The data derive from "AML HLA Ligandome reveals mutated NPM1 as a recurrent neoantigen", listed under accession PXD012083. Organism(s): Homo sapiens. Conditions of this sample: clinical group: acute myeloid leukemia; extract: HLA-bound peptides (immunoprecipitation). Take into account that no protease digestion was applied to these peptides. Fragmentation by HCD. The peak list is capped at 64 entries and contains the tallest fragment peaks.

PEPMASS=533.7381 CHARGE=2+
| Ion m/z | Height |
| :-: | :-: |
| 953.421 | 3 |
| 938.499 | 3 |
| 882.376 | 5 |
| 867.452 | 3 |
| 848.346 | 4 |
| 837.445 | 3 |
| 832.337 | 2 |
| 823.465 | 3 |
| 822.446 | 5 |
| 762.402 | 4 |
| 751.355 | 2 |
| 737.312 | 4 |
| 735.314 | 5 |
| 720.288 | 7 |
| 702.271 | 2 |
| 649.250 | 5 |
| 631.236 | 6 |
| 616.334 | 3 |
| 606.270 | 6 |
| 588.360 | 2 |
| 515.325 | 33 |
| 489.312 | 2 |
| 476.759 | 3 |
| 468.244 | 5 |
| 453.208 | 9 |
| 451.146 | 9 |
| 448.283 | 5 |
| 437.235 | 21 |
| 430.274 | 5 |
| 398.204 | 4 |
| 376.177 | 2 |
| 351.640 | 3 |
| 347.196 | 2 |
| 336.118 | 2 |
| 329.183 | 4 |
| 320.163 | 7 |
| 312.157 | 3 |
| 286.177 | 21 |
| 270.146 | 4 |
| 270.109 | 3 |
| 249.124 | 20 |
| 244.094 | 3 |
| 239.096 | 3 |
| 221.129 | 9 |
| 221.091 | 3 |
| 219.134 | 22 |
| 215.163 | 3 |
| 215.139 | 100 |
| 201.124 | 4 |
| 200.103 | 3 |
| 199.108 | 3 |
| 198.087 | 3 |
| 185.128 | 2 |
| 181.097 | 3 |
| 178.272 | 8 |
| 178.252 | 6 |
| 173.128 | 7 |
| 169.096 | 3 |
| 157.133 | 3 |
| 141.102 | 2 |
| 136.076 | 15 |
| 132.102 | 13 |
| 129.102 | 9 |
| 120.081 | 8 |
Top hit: YGDDPTAQSL (confidence 99%)
Elemental formula: C45H67N11O19
Monoisotopic mass: 1065.4615 Da
Precursor error: +0.2 ppm
Matched intensity: 23%
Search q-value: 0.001
Source protein: Protein diaphanous homolog 1 (DIAPH1, O60610)
Location: 75-84
Protein's organism: Homo sapiens
Measured neutral mass: 1065.462 Da
Assigned peaks:
m/z 132.10: y1
m/z 136.08: immonium Y
m/z 201.12: y2-18
m/z 219.13: y2
m/z 221.09: b2
m/z 270.15: internal PTA
m/z 329.18: y3-18
m/z 336.12: b3
m/z 347.20: y3
m/z 398.20: internal PTAQ
m/z 451.15: b4
m/z 616.33: y6
m/z 631.24: b6-18
m/z 649.25: b6
m/z 702.27: b7-18
m/z 720.29: b7
m/z 848.35: b8